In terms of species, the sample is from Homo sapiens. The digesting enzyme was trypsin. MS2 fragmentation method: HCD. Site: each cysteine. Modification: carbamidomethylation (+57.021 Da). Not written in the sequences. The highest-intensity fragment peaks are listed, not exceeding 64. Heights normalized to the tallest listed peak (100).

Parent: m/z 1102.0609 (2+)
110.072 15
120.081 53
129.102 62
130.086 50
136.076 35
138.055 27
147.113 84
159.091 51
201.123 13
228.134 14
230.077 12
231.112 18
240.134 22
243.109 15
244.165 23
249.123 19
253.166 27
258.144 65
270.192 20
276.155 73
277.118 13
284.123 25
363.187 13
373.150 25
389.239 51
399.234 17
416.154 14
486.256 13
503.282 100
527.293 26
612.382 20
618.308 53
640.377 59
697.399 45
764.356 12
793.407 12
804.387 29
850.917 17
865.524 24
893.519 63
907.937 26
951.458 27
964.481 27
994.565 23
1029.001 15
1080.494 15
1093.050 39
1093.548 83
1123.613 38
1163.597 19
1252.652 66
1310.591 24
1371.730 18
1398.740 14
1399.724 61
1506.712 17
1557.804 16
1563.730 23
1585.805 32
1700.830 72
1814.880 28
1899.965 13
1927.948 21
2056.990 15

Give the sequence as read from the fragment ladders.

For precursor m/z 1102.0609 and charge 2+: neutral mass 2202.107 Da.

We read the y series from the C-terminus, starting from water plus a proton (19.018):
y1 147.113: +128.095 = K
y2 276.155: +129.042 = E
y3 389.239: +113.084 = L/I
y4 503.282: +114.043 = N
y5 618.308: +115.026 = D
y6 804.387: +186.079 = W
y7 951.458: +147.071 = F
y8 1080.494: +129.036 = E
y10 1310.591: +230.097 = a gap that fits E + T, or M + V (order open)
y12 1506.712: +196.121 = a gap that fits P + V (order open)
y13 1563.730: +57.018 = G
Last y ion to MH+: 639.38 = a gap that this step does not resolve

Reading from the N-terminal end, the b series starts at a proton (1.007):
b2 270.192: +269.185 = a gap that fits L/I + R (order open)
b3 399.234: +129.042 = E
b4 527.293: +128.059 = Q
b5 640.377: +113.084 = L/I
b6 697.399: +57.022 = G
b8 893.519: +196.120 = a gap that fits P + V (order open)
b9 994.565: +101.046 = T
b10 1123.613: +129.048 = maybe E
b11 1252.652: +129.039 = E
b12 1399.724: +147.072 = F
b13 1585.805: +186.081 = W
b14 1700.830: +115.025 = D
b15 1814.880: +114.050 = N
b16 1927.948: +113.068 = L/I
b17 2056.990: +129.042 = E
What is left from the last b ion to MH+ less water: 128.11 = K

Putting the steps together: (269.185 Da)EQLG(196.120 Da)T(129.048 Da)EFWDNLEK. This is not a full sequence. I and L are not distinguished.

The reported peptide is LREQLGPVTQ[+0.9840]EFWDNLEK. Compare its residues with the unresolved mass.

Gap 269.185 -> LR (269.185)
Gap 196.120 -> PV (196.121)
Gap 129.048 -> Q[+0.9840] (129.043)
The whole peptide comes to 2202.096 Da, against 2202.107 measured.

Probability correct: 90%
Fragment assignments:
120.08	imm F
129.10	y1-H2O+
130.09	y1-NH3+
147.11	y1+
159.09	imm W
201.12	internal-VT
228.13	internal-NL
230.08	internal-DN
249.12	internal-EF-CO
253.17	b2-NH3+
258.14	y2-H2O+
270.19	b2+
276.16	y2+
277.12	internal-EF
389.24	y3+
399.23	b3+
416.15	internal-WDN
486.26	y4-NH3+
503.28	y4+
527.29	b4+
612.38	a5+
618.31	y5+
640.38	b5+
697.40	b6+
793.41	b13++
804.39	y6+
850.92	b14++
865.52	a8+
893.52	b8+
907.94	b15++
951.46	y7+
964.48	b16++
994.57	b9+
1029.00	b17++
1080.49	y8+
1093.05	precursor-H2O++
1093.55	precursor-NH3++
1123.61	b10+
1252.65	b11+
1310.59	y10+
1371.73	a12+
1399.72	b12+
1506.71	y12+
1557.80	a13+
1563.73	y13+
1585.81	b13+
1700.83	b14+
1814.88	b15+
1899.97	a16+
1927.95	b16+
2056.99	b17+